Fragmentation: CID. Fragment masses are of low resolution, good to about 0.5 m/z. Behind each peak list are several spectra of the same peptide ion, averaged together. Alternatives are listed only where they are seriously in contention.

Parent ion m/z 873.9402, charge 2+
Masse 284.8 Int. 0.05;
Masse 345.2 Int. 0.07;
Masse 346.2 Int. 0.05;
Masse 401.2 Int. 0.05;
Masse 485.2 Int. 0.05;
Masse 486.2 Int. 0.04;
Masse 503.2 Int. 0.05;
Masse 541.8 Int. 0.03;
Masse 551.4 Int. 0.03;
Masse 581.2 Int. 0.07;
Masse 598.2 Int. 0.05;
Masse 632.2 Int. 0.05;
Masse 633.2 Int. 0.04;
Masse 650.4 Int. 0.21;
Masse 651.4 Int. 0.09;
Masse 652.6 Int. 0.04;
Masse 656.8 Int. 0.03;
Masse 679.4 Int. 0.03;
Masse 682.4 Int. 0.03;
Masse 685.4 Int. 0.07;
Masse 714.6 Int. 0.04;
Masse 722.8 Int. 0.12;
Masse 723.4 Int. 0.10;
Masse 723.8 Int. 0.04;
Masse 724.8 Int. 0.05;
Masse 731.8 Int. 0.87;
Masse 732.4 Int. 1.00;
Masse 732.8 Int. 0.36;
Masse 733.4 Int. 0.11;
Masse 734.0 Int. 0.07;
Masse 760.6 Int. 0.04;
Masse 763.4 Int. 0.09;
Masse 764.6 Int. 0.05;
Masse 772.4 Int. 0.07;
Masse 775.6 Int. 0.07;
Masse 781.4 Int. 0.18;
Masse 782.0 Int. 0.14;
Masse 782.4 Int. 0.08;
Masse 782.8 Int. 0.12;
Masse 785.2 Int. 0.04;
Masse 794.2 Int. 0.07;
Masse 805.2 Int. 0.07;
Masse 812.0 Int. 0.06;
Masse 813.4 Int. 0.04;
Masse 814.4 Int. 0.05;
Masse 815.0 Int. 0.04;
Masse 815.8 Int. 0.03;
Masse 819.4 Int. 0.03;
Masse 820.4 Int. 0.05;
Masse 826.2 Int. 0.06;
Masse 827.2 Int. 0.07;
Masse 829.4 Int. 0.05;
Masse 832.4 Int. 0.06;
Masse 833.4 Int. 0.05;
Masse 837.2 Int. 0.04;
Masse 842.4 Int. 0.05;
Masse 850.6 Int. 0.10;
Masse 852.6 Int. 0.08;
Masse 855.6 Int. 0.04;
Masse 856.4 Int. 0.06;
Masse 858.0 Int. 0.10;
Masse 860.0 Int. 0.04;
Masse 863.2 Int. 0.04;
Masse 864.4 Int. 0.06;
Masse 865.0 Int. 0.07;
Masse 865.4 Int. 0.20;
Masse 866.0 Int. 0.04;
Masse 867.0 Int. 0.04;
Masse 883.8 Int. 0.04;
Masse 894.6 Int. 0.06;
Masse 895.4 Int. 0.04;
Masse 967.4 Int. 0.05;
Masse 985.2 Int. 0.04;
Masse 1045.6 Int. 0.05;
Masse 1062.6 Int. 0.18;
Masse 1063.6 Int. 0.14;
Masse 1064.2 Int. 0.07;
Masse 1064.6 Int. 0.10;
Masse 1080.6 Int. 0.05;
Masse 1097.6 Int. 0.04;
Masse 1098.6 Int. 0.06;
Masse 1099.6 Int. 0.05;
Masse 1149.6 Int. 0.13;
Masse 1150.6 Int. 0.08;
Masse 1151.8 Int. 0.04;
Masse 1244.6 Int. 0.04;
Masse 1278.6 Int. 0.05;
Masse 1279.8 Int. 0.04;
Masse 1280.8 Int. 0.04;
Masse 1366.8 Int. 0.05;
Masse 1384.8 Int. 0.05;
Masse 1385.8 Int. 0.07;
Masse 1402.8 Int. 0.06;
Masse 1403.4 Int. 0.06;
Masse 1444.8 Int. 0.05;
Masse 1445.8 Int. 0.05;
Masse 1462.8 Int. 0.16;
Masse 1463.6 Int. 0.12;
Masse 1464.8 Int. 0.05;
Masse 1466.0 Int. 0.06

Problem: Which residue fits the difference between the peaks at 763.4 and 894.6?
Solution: Here the gap is 131.2, a match for methionine (M) with its residue mass of 131.0.

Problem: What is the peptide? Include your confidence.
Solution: ANVPSESPAMIFGTPTK - near certain, 99%

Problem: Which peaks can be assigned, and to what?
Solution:
| m/z | ion |
|---|---|
| 345.2 | y_3 |
| 650.4 | y_6 |
| 763.4 | y_7 |
| 894.6 | y_8 |
| 1062.6 | y_10 |
| 1149.6 | y_11 |
| 1278.6 | y_12 |
| 1462.8 | y_14 |
| 731.8 | y_14^2 |
| 781.4 | y_15^2 |
| 685.4 | b_7 |
| 782.4 | b_8 |
| 1097.6 | b_11 |
| 1244.6 | b_12 |
| 1402.8 | b_14 |
| 1045.6 | y_10-NH3 |
| 1444.8 | y_14-H2O |
| 722.8 | y_14-H2O^2 |
| 581.2 | b_6-NH3 |
| 967.4 | b_10-NH3 |
| 1080.6 | b_11-NH3 |
| 651.4 | y_6 iso1 |
| 764.6 | y_7 iso1 |
| 895.4 | y_8 iso1 |
| 1063.6 | y_10 iso1 |
| 1150.6 | y_11 iso1 |

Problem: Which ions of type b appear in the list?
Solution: b7, b8, b11, b12 and b14.

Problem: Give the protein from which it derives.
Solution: Cytochrome c oxidase subunit 7A2-like, mitochondrial (cox7a2l, Q7SXI1), residues 28 to 44.